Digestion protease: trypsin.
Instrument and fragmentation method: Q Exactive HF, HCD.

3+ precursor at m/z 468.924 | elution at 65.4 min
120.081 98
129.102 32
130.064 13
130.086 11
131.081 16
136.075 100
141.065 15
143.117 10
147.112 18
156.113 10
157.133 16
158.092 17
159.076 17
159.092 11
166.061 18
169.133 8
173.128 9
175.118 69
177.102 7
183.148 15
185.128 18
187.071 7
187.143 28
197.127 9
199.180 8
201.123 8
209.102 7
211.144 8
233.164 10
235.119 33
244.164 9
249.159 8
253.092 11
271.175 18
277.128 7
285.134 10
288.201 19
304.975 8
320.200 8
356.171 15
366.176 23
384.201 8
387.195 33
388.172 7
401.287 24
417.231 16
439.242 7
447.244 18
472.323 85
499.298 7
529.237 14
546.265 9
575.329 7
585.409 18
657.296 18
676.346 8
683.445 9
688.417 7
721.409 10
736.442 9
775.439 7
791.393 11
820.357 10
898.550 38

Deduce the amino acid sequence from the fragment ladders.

Neutral mass 1403.750 Da (precursor m/z 468.924, 3+).

With water plus a proton (19.018) as the starting point, the y ladder from the C-terminus reads:
y1 175.118: +156.100 = R
y2 288.201: +113.083 = L/I
y3 401.287: +113.086 = L/I
y4 472.323: +71.036 = A
y5 585.409: +113.086 = L/I
From: last y ion; to: whole peptide (MH+); difference: 819.35 = residues left unassigned

b series, read from the N-terminus, beginning at a proton (1.007):
b? 366.176: +365.169 = residues left unassigned
b? 529.237: +163.061 = Y
b? 657.296: +128.059 = Q
b? 820.357: +163.061 = Y

So far the sequence reads [gap 365.169]YQYLALLR, with masses in place of the unread parts. Mass does not tell L from I, so L stands for either.

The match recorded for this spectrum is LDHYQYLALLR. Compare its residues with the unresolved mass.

LDH weighs 365.170, for the gap of 365.169.
Whole peptide: calculated 1403.756 Da, measured 1403.750.

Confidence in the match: 0.99
Peak labels: 175.118 is y1, 288.201 is y2, 401.287 is y3, 472.323 is y4, 585.409 is y5, 366.176 is b3, 529.237 is b4, 657.296 is b5, 820.357 is b6, 158.092 is y1-NH3, 271.175 is y2-NH3, 201.123 is a2, 136.075 is imm(Y)